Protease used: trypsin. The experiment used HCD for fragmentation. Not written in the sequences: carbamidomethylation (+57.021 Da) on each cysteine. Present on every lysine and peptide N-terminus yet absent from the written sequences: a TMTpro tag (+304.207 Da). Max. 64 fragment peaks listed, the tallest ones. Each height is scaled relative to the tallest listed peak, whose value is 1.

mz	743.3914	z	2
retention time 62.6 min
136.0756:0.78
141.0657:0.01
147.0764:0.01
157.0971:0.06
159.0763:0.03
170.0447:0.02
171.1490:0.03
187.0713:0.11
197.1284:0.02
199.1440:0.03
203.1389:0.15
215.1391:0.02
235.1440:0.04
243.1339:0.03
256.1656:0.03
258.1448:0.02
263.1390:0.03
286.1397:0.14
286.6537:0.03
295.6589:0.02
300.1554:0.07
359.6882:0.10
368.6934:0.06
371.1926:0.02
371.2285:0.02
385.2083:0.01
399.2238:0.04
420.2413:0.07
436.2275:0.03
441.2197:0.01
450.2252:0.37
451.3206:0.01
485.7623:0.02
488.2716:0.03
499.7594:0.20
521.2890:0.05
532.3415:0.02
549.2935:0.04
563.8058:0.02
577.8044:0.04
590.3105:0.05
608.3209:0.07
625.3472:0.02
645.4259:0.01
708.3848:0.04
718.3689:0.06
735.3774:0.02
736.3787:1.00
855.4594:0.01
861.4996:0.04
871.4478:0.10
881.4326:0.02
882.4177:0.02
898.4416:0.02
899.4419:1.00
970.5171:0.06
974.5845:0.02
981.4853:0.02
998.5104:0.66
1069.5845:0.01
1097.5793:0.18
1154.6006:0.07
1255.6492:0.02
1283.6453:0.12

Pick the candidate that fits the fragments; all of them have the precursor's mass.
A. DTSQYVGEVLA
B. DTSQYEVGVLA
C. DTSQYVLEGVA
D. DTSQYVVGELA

DTSQYVVGELA, candidate D.

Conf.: secure
Fragment annotation:
| m/z | ion |
|---|---|
| 136.0756 | Imm-Y |
| 157.0971 | internal-VG |
| 159.0763 | internal-GE-CO |
| 171.1490 | internal-VV-CO |
| 187.0713 | internal-GE |
| 199.1440 | internal-VV |
| 203.1389 | y2 |
| 215.1391 | internal-EL-CO |
| 235.1440 | internal-YV-CO |
| 243.1339 | internal-EL |
| 256.1656 | internal-VVG |
| 263.1390 | internal-YV |
| 286.1397 | internal-VGE |
| 300.1554 | internal-GEL |
| 371.1926 | y4-H2O |
| 385.2083 | internal-VVGE |
| 399.2238 | internal-VGEL |
| 420.2413 | b1 |
| 488.2716 | y5 |
| 521.2890 | b2 |
| 590.3105 | b3-H2O |
| 608.3209 | b3 |
| 708.3848 | a4 |
| 718.3689 | b4-H2O |
| 736.3787 | b4 |
| 871.4478 | a5 |
| 881.4326 | b5-H2O |
| 882.4177 | b5-NH3 |
| 899.4419 | b5 |
| 970.5171 | a6 |
| 981.4853 | b6-NH3 |
| 998.5104 | b6 |
| 1069.5845 | a7 |
| 1097.5793 | b7 |
| 1154.6006 | b8 |
| 1255.6492 | a9 |
| 1283.6453 | b9 |